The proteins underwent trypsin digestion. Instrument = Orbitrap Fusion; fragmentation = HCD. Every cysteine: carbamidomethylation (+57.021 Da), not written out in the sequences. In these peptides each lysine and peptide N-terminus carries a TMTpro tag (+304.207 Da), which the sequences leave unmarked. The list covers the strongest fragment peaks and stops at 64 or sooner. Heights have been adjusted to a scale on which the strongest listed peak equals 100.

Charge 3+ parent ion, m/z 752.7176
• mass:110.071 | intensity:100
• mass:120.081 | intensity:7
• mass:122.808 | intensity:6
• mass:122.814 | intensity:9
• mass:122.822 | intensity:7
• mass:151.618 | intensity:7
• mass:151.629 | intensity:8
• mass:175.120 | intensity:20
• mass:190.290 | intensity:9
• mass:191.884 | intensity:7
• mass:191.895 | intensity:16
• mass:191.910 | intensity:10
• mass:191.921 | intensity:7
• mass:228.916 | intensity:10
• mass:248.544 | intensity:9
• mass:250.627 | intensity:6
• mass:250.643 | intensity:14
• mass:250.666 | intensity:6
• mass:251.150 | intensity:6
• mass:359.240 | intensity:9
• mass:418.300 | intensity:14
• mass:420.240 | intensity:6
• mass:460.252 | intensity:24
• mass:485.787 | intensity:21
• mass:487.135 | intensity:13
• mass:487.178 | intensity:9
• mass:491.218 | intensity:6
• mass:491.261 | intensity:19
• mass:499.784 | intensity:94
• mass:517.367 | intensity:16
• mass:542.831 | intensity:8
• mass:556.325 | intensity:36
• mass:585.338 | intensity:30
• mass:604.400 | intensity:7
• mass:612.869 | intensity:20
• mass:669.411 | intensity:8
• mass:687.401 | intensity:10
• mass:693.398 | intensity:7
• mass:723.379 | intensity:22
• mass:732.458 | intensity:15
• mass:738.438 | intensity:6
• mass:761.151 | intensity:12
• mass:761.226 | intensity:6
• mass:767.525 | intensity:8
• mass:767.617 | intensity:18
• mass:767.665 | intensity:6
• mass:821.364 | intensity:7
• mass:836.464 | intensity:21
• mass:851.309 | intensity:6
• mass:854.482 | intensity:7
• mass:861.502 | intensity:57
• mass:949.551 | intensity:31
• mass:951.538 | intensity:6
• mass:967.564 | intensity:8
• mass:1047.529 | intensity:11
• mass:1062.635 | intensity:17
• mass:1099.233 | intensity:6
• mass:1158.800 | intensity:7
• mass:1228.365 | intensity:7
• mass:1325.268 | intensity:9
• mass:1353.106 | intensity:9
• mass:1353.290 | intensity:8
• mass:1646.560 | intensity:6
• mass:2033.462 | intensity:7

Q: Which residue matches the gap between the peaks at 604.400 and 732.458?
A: A difference of 128.058 is observed; it matches glutamine (Q), residue mass 128.059.

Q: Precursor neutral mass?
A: Applying (m/z − 1.00728) × 3 yields 2255.131 Da.

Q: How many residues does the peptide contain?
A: Residues: 16.

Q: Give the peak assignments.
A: 175.12 y1; 359.24 y3; 585.34 y5; 418.30 b1; 517.37 b2; 604.40 b3; 732.46 b4; 861.50 b5; 499.78 b6^2; 556.33 b7^2; 612.87 b8^2; 669.41 b9^2; 821.36 y7-H3PO4; 1047.53 y9-H3PO4; 251.15 int(HL); 110.07 H immonium

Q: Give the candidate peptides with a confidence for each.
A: LVSQEHLLLS(+79.97)S(+79.97)PEALR
Probability: 99%
Not ruled out: none

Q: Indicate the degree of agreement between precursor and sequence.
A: Theory gives m/z 752.7169; the error is then +0.9 ppm.

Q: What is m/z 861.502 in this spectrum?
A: mz=861.502; ion=b5; description=the first 5 residues (LVSQE), charge 1+

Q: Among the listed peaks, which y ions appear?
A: y1, y3 and y5.